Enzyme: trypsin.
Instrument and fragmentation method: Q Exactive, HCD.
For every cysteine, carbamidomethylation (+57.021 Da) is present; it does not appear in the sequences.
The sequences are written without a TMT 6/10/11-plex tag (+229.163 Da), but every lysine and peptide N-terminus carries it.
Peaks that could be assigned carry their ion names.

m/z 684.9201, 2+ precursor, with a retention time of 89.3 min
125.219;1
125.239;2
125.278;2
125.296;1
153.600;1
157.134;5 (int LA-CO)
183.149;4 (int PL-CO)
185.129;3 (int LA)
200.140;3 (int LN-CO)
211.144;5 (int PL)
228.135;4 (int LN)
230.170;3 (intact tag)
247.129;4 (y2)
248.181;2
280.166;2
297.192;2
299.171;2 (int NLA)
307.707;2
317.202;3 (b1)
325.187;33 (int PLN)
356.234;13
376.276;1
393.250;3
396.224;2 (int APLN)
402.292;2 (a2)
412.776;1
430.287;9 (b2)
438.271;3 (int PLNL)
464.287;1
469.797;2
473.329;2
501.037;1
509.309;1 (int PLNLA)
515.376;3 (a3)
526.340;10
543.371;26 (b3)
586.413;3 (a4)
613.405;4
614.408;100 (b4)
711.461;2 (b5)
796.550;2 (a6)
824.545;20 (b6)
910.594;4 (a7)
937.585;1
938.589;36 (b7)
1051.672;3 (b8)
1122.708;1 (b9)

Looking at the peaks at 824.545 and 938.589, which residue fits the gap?
Observed 114.044, residue mass 114.043, matched to asparagine (N).

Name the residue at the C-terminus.
Aspartate, D.

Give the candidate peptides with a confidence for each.
SLLAPLNLAID
Confidence in the match: confident

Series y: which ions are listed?
y2.

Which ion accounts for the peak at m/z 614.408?
What appears at m/z 614.408 is b4, namely the first 4 residues (SLLA), charge 1+.

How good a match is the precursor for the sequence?
Error +2.1 ppm vs. calculated m/z 684.9186.